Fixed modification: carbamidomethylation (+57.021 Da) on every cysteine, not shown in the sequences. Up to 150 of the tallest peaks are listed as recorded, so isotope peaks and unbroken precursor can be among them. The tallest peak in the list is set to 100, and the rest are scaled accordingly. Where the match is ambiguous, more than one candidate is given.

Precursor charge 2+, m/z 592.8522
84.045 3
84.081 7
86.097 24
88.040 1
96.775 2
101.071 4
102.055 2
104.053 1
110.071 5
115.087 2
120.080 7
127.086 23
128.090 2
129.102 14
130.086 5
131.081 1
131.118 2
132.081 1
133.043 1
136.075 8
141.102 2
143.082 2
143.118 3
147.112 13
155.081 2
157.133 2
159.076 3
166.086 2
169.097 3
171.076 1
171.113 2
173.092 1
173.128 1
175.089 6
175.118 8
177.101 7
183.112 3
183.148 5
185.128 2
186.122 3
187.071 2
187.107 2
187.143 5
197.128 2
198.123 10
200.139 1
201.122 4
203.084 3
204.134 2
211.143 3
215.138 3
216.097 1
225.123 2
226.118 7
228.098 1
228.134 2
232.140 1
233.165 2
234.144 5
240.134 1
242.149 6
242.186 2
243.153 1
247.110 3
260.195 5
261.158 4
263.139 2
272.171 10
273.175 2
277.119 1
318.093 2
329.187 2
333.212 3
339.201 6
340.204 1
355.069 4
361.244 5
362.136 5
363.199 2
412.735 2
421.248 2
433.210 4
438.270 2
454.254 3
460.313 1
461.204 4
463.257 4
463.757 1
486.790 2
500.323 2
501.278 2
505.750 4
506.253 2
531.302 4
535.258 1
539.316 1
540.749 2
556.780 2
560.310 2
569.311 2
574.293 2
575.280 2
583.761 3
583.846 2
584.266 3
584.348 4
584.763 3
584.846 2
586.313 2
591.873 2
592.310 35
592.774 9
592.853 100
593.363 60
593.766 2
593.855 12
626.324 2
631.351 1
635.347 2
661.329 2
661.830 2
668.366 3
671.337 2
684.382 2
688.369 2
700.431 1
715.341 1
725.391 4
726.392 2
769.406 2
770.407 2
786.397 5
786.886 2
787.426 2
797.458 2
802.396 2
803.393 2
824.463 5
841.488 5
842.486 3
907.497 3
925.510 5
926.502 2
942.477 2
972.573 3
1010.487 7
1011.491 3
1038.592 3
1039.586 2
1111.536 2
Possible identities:
1. RVSPEGVVTLK [0.99]
Elemental formula: C52H93N15O16; Theoretical neutral mass: 1183.6925 Da; Mass error: -2.2 ppm; Cleavages seen: 6 of 10; Peptide ends: one end was not made by the enzyme; Order not shown by the fragments: R1-E5
Marked peaks:
* 84.045 = imm(E-H2O)
* 84.081 = imm(K-NH3)
* 86.097 = imm(L/I)
* 102.055 = imm(E)
* 129.102 = y1-H2O
* 130.086 = y1-NH3
* 147.112 = y1
* 242.186 = y2-H2O
* 260.195 = y2
* 361.244 = y3
* 363.199 = b7++
* 412.735 = b8++
* 454.254 = b9-H2O++
* 460.313 = y4
* 463.257 = b9++
* 463.757 = b9++ isotope
* 569.311 = b5
* 583.846 = prec-H2O++
* 592.853 = prec++
* 626.324 = b6
* 725.391 = b7
* 726.392 = b7 isotope
* 824.463 = b8
* 907.497 = b9-H2O
* 925.510 = b9
* 1038.592 = b10
* 1039.586 = b10 isotope

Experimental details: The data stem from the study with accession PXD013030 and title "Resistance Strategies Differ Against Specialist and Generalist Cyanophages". Conditions of this sample: organism: Synechococcus; treatment: cyanophage infection. The protein sample was treated with trypsin for digestion. The peptide ions were fragmented by HCD; the mass spectrometer was Q Exactive.